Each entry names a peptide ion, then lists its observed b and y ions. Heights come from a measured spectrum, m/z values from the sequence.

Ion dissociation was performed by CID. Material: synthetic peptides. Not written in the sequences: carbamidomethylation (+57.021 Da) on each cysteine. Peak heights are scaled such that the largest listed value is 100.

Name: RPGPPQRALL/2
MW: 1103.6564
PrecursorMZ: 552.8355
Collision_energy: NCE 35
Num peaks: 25
245.186 4 y2
253.148 1 b5++
254.161 28 b2
311.183 6 b3
316.223 2 y3
317.177 1 b6++
349.221 3 y6++
395.228 37 b7++
397.748 9 y7++
408.235 6 b4
426.259 1 y8++
430.746 16 b8++
472.324 7 y4
474.785 24 y9++
487.288 100 b9++
505.288 5 b5
600.383 1 y5
633.347 11 b6
697.436 6 y6
789.448 3 b7
794.488 15 y7
851.510 24 y8
860.485 2 b8
948.562 53 y9
973.569 9 b9

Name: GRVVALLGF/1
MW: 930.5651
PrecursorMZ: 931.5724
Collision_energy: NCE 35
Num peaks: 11
313.198 6 b3
336.192 5 y3
412.267 10 b4
449.276 3 y4
483.304 10 b5
520.313 5 y5
596.388 33 b6
619.381 10 y6
709.472 30 b7
766.493 100 b8
874.551 4 y8

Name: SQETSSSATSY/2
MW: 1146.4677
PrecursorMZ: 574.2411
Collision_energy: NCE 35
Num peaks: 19
182.081 35 y1
216.098 15 b2
269.113 75 y2
345.140 26 b3
370.161 59 y3
441.198 43 y4
446.188 53 b4
528.230 98 y5
533.220 66 b5
615.262 100 y6
620.252 85 b6
702.294 57 y7
707.284 39 b7
778.321 56 b8
803.342 25 y8
879.369 78 b9
932.384 7 y9
966.401 65 b10
1060.443 1 y10

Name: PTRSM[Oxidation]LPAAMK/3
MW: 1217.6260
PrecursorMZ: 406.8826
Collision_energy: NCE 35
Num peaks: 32
139.580 1 y2++
147.113 13 y1
175.099 8 y3++
178.108 1 b3++
199.108 4 b2
221.624 1 b4++
259.144 27 y5++
278.153 6 y2
295.142 24 b5++
315.686 3 y6++
349.190 7 y3
351.684 40 b6++
355.209 3 b3
389.204 40 y7++
400.210 41 b7++
420.228 8 y4
432.720 4 y8++
435.729 11 b8++
442.241 3 b4
471.247 50 b9++
510.770 18 y9++
517.280 81 y5
536.768 21 b10++
561.294 100 y10++
589.276 16 b5
630.364 5 y6
702.360 12 b6
777.400 1 y7
799.413 1 b7
864.432 1 y8
870.450 1 b8
941.487 8 b9

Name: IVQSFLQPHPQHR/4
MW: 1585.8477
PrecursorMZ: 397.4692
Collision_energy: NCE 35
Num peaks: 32
147.417 1 y3+++
156.593 1 y2++
175.119 1 y1
213.160 4 b2
225.454 1 y5+++
257.805 6 y6+++
269.148 2 y4++
300.491 3 y7+++
312.178 1 y2
337.678 3 y5++
341.218 4 b3
386.204 100 y6++
416.220 3 y10+++
428.250 6 b4
440.236 1 y3
450.233 25 y7++
458.906 22 y11+++
471.586 1 b12+++
491.928 4 y12+++
506.775 52 y8++
525.790 1 b9++
537.289 2 y4
574.317 1 b10++
575.319 14 b5
580.310 1 y9++
623.826 1 y10++
638.346 1 b11++
674.348 1 y5
688.403 5 b6
737.389 1 y12++
771.401 1 y6
816.461 1 b7

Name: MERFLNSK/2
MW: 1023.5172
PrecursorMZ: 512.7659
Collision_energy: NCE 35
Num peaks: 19
147.113 7 y1
231.140 1 y4++
234.145 29 y2
261.090 10 b2
339.176 3 b5++
348.188 25 y3
382.724 68 y6++
396.197 6 b6++
417.191 33 b3
439.713 16 b7++
447.246 16 y7++
461.272 20 y4
564.260 17 b4
608.340 23 y5
677.344 76 b5
764.441 19 y6
791.387 100 b6
878.419 90 b7
893.484 10 y7

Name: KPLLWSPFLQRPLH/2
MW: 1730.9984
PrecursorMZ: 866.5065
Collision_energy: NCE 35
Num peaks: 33
269.161 1 y2
339.239 10 b3
366.214 8 y3
452.323 21 b4
485.281 1 b8++
504.293 5 y8++
522.315 11 y4
547.809 3 y9++
638.402 43 b5
640.849 5 y10++
650.373 11 y5
683.903 5 b11++
697.391 13 y11++
725.434 43 b6
732.430 3 b12++
753.933 19 y12++
763.457 11 y6
788.972 69 b13++
802.459 50 y13++
822.487 9 b7
910.526 5 y7
969.556 6 b8
1007.578 98 y8
1082.640 8 b9
1094.611 100 y9
1210.698 8 b10
1280.690 60 y10
1366.799 11 b11
1393.774 29 y11
1463.852 1 b12
1506.858 9 y12
1576.936 4 b13
1603.911 4 y13

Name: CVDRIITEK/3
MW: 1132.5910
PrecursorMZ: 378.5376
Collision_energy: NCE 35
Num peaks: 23
147.113 14 y1
189.105 1 y3++
245.647 3 y4++
260.106 9 b2
266.121 8 b4++
276.155 3 y2
302.189 1 y5++
322.663 10 b5++
375.133 1 b3
377.203 1 y3
380.240 1 y6++
429.729 5 b7++
437.753 100 y7++
487.287 23 y8++
490.287 16 y4
494.250 9 b8++
531.234 5 b4
603.371 2 y5
644.318 10 b5
757.403 4 b6
759.472 1 y6
858.450 1 b7
874.499 1 y7

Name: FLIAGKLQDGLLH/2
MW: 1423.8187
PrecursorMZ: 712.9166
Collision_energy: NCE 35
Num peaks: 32
261.160 26 b2
269.161 12 y2
372.244 1 b7++
374.244 16 b3
382.245 2 y3
398.222 1 y7++
439.266 42 y4
445.281 8 b4
462.269 2 y8++
490.780 9 y9++
502.302 5 b5
522.298 2 b10++
526.298 33 y10++
554.293 17 y5
578.840 2 b11++
582.840 100 y11++
630.397 12 b6
635.382 2 b12++
639.382 13 y12++
682.352 13 y6
743.481 20 b7
795.436 49 y7
871.540 13 b8
923.531 15 y8
980.552 78 y9
986.567 52 b9
1043.588 5 b10
1051.589 62 y10
1156.672 27 b11
1164.674 22 y11
1269.757 85 b12
1277.758 1 y12

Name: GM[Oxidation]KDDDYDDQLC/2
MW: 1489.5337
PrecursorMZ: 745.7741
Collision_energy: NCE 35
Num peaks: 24
292.133 30 y2
333.159 3 b3
420.191 7 y3
421.155 2 b7++
448.186 6 b4
478.669 1 b8++
535.218 15 y4
536.182 4 b9++
563.213 17 b5
600.211 10 b10++
650.245 22 y5
656.754 46 b11++
678.240 32 b6
717.263 4 y11++
813.308 25 y6
841.303 41 b7
928.335 11 y7
956.330 34 b8
1043.362 4 y8
1071.357 25 b9
1158.389 5 y9
1199.416 45 b10
1286.484 10 y10
1312.500 100 b11

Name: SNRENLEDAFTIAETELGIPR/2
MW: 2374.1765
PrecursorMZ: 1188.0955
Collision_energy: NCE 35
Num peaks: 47
358.183 1 b3
385.256 1 y3
442.277 2 y4
487.226 3 b4
555.361 10 y5
600.335 1 y11++
601.269 2 b5
639.291 1 b11++
684.404 2 y6
695.833 1 b12++
714.353 2 b6
731.352 1 b13++
766.901 1 y14++
785.452 15 y7
795.873 1 b14++
831.423 1 y15++
843.396 11 b7
846.397 1 b15++
910.919 1 b16++
914.494 3 y8
944.986 1 y17++
958.422 86 b8
967.461 1 b17++
985.531 8 y9
995.971 1 b18++
1009.507 1 y18++
1029.460 3 b9
1087.558 4 y19++
1098.615 5 y10
1101.040 1 b20++
1144.579 6 y20++
1176.528 2 b10
1199.663 5 y11
1277.576 1 b11
1346.731 7 y12
1390.660 5 b12
1417.769 100 y13
1461.697 3 b13
1532.796 16 y14
1590.740 9 b14
1661.838 4 y15
1691.787 1 b15
1774.922 3 y16
1820.830 7 b16
1888.965 3 y17
1933.914 1 b17
1990.935 2 b18